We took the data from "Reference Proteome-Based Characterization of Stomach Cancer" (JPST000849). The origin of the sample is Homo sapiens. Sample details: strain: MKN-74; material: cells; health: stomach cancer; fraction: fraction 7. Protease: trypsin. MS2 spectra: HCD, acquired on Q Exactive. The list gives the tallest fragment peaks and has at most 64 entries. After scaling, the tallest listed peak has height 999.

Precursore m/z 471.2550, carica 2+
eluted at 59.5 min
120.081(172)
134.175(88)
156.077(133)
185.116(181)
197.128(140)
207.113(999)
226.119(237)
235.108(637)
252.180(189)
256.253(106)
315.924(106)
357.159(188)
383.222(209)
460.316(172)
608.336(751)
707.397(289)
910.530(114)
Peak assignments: 120.081 (imm. F) | 197.128 (internal-VP) | 207.113 (a2) | 226.119 (internal-PQ) | 235.108 (b2) | 252.180 (y2) | 357.159 (internal-PQM) | 383.222 (y3) | 608.336 (y5) | 707.397 (y6)
Top hit: SFVPQMPK[Label:13C(6)15N(2)]
How sure: 99%
Elemental formula: C37[13C]6H68N8[15N]2O11S
Matched intensity: 81%
Cleavages seen: 4 of 7
From protein: Kinesin-like protein KIF13B (KIF13B, Q9NQT8)
Residues: 1456-1463
Observed mass: 940.495 Da